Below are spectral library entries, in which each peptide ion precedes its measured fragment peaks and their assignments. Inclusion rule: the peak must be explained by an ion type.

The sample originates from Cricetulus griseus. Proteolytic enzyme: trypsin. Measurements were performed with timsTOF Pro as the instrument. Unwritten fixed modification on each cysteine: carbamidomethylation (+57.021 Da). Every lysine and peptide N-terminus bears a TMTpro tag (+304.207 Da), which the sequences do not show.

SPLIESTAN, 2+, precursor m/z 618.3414
602.3810;1.00 "b3" / 715.4660;0.39 "b4" / 392.2480;0.17 "b1" /
574.3860;0.13 "a3" / 844.5220;0.07 "b5" / 187.0730;0.04 "y2-NH3" /
364.2500;0.02 "a1" / 687.4780;0.02 "a4" / 489.3090;0.02 "b2" /
1014.5810;0.02 "b7-H2O"
Reliability: 85%

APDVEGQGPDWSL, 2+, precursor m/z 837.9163
159.0920;1.00 "imm. W" / 816.4430;0.60 "b5" / 1001.5240;0.49 "b7" /
687.3970;0.37 "b4" / 873.4590;0.29 "b6" / 1058.5450;0.28 "b8" /
588.3410;0.24 "b3" / 1252.6100;0.24 "b10-H2O" / 376.2540;0.18 "b1" /
617.2900;0.14 "y5" / 1040.5280;0.12 "b8-H2O" / 973.5260;0.08 "a7" /
674.3010;0.07 "y6" / 456.1870;0.05 "int GPDW" / 859.3880;0.04 "y8" /
802.3740;0.04 "y7" / 398.1680;0.03 "int QGPD" / 270.1090;0.03 "int GPD" /
405.2170;0.03 "y3" / 486.1960;0.02 "int PDWS"
Reliability: 99%

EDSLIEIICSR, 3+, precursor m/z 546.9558
636.3150;1.00 "b3" / 721.4030;0.43 "a4" / 777.3930;0.43 "y6" /
549.2820;0.42 "b2" / 648.3520;0.34 "y5" / 535.2640;0.33 "y4" /
749.3930;0.27 "b4" / 175.1200;0.25 "y1" / 618.3020;0.21 "b3-H2O" /
422.1770;0.17 "y3" / 890.4730;0.16 "y7" / 434.2500;0.12 "b1" /
405.1510;0.12 "y3-NH3" / 759.3870;0.10 "y6-H2O" / 608.3260;0.10 "a3" /
731.3950;0.08 "b4-H2O" / 406.2550;0.02 "a1"
Reliability: 90%

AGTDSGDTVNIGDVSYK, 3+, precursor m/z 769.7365
1009.4740;1.00 "b8" / 701.4130;0.84 "y3" / 908.4240;0.74 "b7" /
649.3440;0.52 "b4" / 972.5320;0.49 "y6" / 614.3810;0.49 "y2" /
991.4650;0.43 "b8-H2O" / 800.4810;0.31 "y4" / 451.3180;0.29 "y1" /
136.0740;0.29 "imm. Y" / 736.3780;0.21 "b5" / 305.2150;0.16 "intact tag" /
1108.5410;0.14 "b9" / 534.3150;0.13 "b3" / 793.4010;0.11 "b6" /
1335.6591;0.10 "b11" / 915.5100;0.09 "y5" / 1204.5640;0.08 "b10-H2O" /
286.1410;0.07 "int IGD" / 1317.6600;0.06 "b11-H2O" / 376.2510;0.06 "b1" /
1199.6479;0.05 "y8"
Reliability: 99%